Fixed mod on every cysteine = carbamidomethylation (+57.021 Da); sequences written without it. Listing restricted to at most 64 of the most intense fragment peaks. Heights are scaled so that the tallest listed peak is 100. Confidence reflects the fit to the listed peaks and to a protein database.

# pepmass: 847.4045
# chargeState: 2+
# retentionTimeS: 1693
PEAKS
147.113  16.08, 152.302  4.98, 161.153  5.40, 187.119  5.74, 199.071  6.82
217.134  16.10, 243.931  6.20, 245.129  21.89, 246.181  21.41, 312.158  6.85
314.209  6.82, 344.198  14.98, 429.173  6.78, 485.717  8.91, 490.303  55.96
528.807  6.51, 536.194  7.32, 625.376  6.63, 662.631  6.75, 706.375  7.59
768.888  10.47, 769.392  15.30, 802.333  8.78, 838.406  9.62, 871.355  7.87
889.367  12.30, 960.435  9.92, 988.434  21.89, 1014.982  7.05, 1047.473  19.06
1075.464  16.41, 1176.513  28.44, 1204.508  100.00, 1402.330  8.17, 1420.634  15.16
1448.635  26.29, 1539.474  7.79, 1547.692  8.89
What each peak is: 147.11 y1 | 246.18 y2 | 490.30 y4 | 706.38 y6 | 768.89 y14²⁺ | 429.17 b3 | 802.33 b7 | 889.37 b8 | 988.43 b9 | 1075.46 b10 | 1204.51 b11 | 1448.64 b13 | 1547.69 b14 | 871.36 b8-H2O | 485.72 b9-H2O²⁺ | 960.44 a9 | 1047.47 a10 | 1176.51 a11 | 1420.63 a13 | 838.41 parent-H2O²⁺ | 217.13 int. PF-CO | 245.13 int. PF | 344.20 int. PFV | 769.39 y14²⁺ iso1
Suggested sequence: [Acetyl]-DRDSATNSVSEPFVK - fair, 75%
Measured neutral mass: 1692.794 Da

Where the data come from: Source organism: Flavobacterium johnsoniae UW101. The sample: strain: UW101; extract: SDS-PAGE gel bands, trypsin digest. The proteins underwent trypsin digestion. MS instrument: Orbitrap Fusion Lumos.